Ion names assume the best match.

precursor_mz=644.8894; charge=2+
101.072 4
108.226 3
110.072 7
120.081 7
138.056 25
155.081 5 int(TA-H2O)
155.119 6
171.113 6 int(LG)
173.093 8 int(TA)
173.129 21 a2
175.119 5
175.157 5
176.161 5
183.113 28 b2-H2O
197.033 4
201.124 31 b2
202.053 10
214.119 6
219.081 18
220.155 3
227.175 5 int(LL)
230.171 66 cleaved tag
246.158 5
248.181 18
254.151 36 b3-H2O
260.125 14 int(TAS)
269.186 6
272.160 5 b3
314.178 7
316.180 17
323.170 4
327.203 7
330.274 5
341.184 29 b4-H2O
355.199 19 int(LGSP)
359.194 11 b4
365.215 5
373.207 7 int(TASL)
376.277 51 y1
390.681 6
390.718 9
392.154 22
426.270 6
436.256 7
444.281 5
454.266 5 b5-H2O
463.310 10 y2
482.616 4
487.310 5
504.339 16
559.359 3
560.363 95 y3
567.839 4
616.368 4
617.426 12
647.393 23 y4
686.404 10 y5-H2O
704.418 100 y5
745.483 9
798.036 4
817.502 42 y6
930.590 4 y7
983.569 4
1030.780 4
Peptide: VTASLLGSPSK[TMT6plex] (prob. 99%)
Precursor mass error: +3.2 ppm | Bonds covered: 9 of 10 | Protein match: Serine/threonine-protein kinase MRCK beta (Cdc42bpb, Q7TT50) | Location: 1179-1189 | Species: Mus musculus | Stretches of unproven order: V1-T2

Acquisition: The sample was prepared from Mus musculus. Sample details: material: brain myelin; mixed conditions: wild type and FA2H knockout at 6, 13 and 17 months. Enzyme: trypsin. Note that the instrument was LTQ Orbitrap Velos. Fragment m/z values are singly charged equivalents where a charge could be assigned, and as recorded otherwise.